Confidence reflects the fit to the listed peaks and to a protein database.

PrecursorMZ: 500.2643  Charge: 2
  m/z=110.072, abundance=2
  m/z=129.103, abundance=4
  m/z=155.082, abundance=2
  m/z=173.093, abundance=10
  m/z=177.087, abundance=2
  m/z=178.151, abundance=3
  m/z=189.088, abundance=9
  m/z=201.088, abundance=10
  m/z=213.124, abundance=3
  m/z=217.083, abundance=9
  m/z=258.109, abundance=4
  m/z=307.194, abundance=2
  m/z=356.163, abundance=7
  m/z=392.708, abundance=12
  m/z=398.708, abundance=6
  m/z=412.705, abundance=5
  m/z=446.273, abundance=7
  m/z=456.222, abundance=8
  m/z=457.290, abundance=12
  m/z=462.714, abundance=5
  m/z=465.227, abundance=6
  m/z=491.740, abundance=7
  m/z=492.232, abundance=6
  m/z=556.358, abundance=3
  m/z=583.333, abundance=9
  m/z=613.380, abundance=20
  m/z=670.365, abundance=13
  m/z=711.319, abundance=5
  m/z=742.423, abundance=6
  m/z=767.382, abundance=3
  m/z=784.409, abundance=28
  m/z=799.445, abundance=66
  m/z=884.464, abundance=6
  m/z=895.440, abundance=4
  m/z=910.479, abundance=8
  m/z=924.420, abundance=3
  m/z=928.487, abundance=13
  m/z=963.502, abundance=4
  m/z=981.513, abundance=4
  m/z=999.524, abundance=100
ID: AEGEGVGKRP
Confidence in the match: 0.99
Not ruled out: n/a
Modified residues: none | Precursor error: -0.5 ppm | Matched intensity: 60% | Backbone bonds with an ion: 7 of 9 | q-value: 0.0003 | Organism: Homo sapiens
Ions assigned: a2 at 173.093, b2 at 201.088, b3 at 258.109, y6^2 at 307.194, y4 at 457.290, y5 at 556.358, y6 at 613.380, y7 at 742.423, y8 at 799.445, b9 at 884.464, y9-H2O at 910.479, y9 at 928.487, precursor at 999.524

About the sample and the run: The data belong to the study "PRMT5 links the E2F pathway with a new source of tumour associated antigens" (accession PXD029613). The sample comes from Homo sapiens. Immunopeptidomics of HLA class I peptides from HCT116 colon cancer cells treated with the PRMT5 inhibitor T1-44 or DMSO vehicle. The aim is to find retained-intron-derived peptides presented on MHC class I after PRMT5 inhibition. Conditions of this sample: strain: HCT116; material: colon cancer cells. Note that the peptides were measured with no protease digestion. Instrument for these spectra: Orbitrap Fusion Lumos.